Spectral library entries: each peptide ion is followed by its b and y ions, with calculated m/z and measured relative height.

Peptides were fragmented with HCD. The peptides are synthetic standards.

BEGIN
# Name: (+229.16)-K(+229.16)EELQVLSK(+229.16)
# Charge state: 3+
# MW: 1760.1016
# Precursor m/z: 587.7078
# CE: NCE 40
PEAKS
294.218[4][b1²⁺]  358.739[17][b2²⁺]
376.276[28][y1]  423.260[72][b3²⁺]
463.308[62][y2]  479.802[32][b4²⁺]
543.832[100][b5²⁺]  576.392[55][y3]
593.366[28][b6²⁺]  649.908[10][b7²⁺]
675.460[30][y4]  693.424[2][b8²⁺]
716.471[6][b2]  803.519[40][y5]
845.513[13][b3]  916.603[7][y6]
958.597[11][b4]  1045.646[4][y7]
1086.656[19][b5]  1174.688[4][y8]
1185.724[7][b6]  1298.808[2][b7]
END

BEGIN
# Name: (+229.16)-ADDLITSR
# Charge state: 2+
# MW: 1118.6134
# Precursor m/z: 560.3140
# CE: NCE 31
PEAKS
175.119[38][y1]  262.151[6][y2]
301.207[7][b1]  363.199[6][y3]
416.234[29][b2]  476.283[4][y4]
531.261[100][b3]  589.367[94][y5]
644.345[46][b4]  704.394[32][y6]
757.429[43][b5]  819.421[10][y7]
858.477[16][b6]  945.509[13][b7]
END

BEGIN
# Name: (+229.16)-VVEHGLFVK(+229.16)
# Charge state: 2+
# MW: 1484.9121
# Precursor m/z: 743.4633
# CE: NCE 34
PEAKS
329.239[82][b1]  376.276[100][y1]
428.307[49][b2]  475.344[33][y2]
557.350[78][b3]  622.413[52][y3]
694.409[89][b4]  735.497[11][y4]
751.430[26][b5]  792.518[78][y5]
864.514[34][b6]  929.577[54][y6]
1011.582[25][b7]  1058.620[24][y7]
1110.651[19][b8]  1157.688[36][y8]
END

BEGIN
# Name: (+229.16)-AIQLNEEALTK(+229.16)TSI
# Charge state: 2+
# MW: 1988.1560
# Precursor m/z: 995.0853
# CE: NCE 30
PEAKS
301.207[66][b1]  414.291[78][b2]
542.350[83][b3]  655.434[54][b4]
677.440[29][y4]  769.477[28][b5]
778.487[49][y5]  835.498[100][b11²⁺]
886.022[97][b12²⁺]  891.571[30][y6]
898.520[39][b6]  929.538[81][b13²⁺]
962.608[48][y7]  1027.562[44][b7]
1091.651[38][y8]  1098.599[39][b8]
1211.683[36][b9]  1220.694[30][y9]
1312.731[18][b10]  1334.736[57][y10]
1447.821[38][y11]  1575.879[37][y12]
1688.963[21][y13]
END

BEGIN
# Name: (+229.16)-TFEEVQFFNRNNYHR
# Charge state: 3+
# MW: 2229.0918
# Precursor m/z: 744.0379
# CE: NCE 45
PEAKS
175.119[100][y1]  295.146[11][y4²⁺]
312.178[12][y2]  331.218[31][b1]
475.241[5][y3]  478.286[22][b2]
589.284[4][y4]  607.329[47][b3]
634.308[3][y9²⁺]  703.327[9][y5]
736.371[78][b4]  821.415[3][b11²⁺]
835.440[18][b5]  859.428[3][y6]
878.436[3][b12²⁺]  963.498[14][b6]
END

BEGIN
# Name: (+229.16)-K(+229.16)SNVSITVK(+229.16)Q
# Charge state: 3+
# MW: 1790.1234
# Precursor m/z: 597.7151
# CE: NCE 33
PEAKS
147.076[17][y1]  294.218[13][b1²⁺]
337.734[4][b2²⁺]  394.755[42][b3²⁺]
444.289[59][b4²⁺]  487.805[100][b5²⁺]
504.334[58][y2]  544.347[59][b6²⁺]
594.871[64][b7²⁺]  603.403[30][y3]
644.405[23][b8²⁺]  704.450[71][y4]
823.034[6][b9²⁺]  887.571[6][b4]
904.567[38][y6]  974.604[7][b5]
1003.635[4][y7]  1087.688[6][b6]
1117.678[4][y8]
END

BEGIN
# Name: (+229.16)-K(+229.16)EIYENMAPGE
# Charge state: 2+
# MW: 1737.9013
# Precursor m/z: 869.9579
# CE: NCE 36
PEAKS
205.082[7][y2]  302.135[58][y3]
373.172[6][y4]  561.334[31][b5²⁺]
587.428[7][b1]  618.355[100][b6²⁺]
683.876[24][b7²⁺]  716.471[9][b2]
719.394[13][b8²⁺]  829.555[5][b3]
992.618[5][b4]  1121.661[4][b5]
1235.704[12][b6]  1366.744[4][b7]
1437.781[3][b8]
END

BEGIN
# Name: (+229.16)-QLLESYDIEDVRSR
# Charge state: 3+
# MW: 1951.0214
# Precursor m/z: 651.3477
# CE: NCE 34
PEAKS
175.119[9][y1]  209.630[2][y3²⁺]
259.164[95][y4²⁺]  262.151[7][y2]
316.677[16][y5²⁺]  358.229[16][b1]
381.199[2][y6²⁺]  437.741[100][y7²⁺]
471.313[17][b2]  495.254[4][y8²⁺]
517.320[7][y4]  576.786[4][y9²⁺]
584.397[17][b3]  620.302[16][y10²⁺]
632.347[6][y5]  684.823[5][y11²⁺]
713.440[27][b4]  741.365[5][y12²⁺]
761.390[7][y6]  797.907[13][y13²⁺]
800.472[16][b5]  845.946[3][b12²⁺]
874.474[3][y7]  889.462[5][b13²⁺]
963.535[2][b6]  989.501[1][y8]
1078.562[26][b7]  1191.646[1][b8]
1435.715[3][b10]
END

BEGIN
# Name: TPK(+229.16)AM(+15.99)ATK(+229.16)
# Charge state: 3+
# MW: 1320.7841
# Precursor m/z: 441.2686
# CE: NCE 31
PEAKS
199.108[11][b2]  239.165[2][y2²⁺]
278.686[41][b3²⁺]  314.205[28][b4²⁺]
348.202[3][y4²⁺]  376.276[35][y1]
383.720[3][y5²⁺]  387.723[11][b5²⁺]
423.241[3][b6²⁺]  477.323[63][y2]
548.361[100][y3]  556.366[13][b3]
562.349[22][y6²⁺]  610.875[5][y7²⁺]
627.403[9][b4]  695.396[10][y4]
766.433[6][y5]
END

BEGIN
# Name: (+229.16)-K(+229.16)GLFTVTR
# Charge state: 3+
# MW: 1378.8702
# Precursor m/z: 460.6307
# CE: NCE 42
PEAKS
175.119[100][y1]  276.167[10][y2]
294.218[7][b1²⁺]  322.728[25][b2²⁺]
375.235[7][y3]  379.270[67][b3²⁺]
452.805[79][b4²⁺]  476.283[19][y4]
503.328[65][b5²⁺]  552.863[9][b6²⁺]
603.387[6][b7²⁺]  623.351[14][y5]
736.435[3][y6]  757.534[3][b3]
793.457[20][y7]  904.602[4][b4]
1005.650[3][b5]
END

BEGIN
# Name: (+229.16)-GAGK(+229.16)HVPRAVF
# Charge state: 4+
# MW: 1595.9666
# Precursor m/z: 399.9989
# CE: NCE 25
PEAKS
120.081[5][Imm-F]  166.086[7][y1]
295.176[5][y5²⁺]  303.861[58][b5³⁺]
336.883[13][b6³⁺]  344.711[2][y6²⁺]
386.758[49][b4²⁺]  413.240[2][y7²⁺]
421.268[1][b8³⁺]  444.947[4][b9³⁺]
455.287[100][b5²⁺]  477.970[16][b10³⁺]
504.821[5][b6²⁺]  589.346[59][y5]
688.414[4][y6]
END

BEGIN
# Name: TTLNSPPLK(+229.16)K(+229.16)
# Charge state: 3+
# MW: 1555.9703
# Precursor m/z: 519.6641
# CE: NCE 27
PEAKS
203.103[11][b2]  367.270[2][y2²⁺]
376.276[4][y1]  423.812[1][y3²⁺]
430.230[3][b4]  472.339[17][y4²⁺]
517.262[5][b5]  520.865[100][y5²⁺]
564.381[42][y6²⁺]  621.403[49][y7²⁺]
677.945[23][y8²⁺]
END

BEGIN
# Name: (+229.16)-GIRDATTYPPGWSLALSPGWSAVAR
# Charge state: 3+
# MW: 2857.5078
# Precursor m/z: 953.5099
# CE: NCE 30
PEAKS
175.119[19][y1]  336.206[9][b4²⁺]
422.227[20][y8²⁺]  554.303[28][b8²⁺]
602.830[54][b9²⁺]  651.356[8][b10²⁺]
679.867[29][b11²⁺]  772.907[27][b12²⁺]
816.423[72][b13²⁺]  843.447[91][y8]
872.965[57][b14²⁺]  876.465[97][y17²⁺]
908.483[100][b15²⁺]  930.479[72][y9]
965.025[48][b16²⁺]  1008.541[40][b17²⁺]
1043.563[62][y10]  1107.600[74][b8]
1114.600[53][y11]  1227.684[16][y12]
1257.653[10][b22²⁺]  1314.716[38][y13]
1342.705[9][b24²⁺]  1358.727[9][b11]
1654.870[15][y16]
END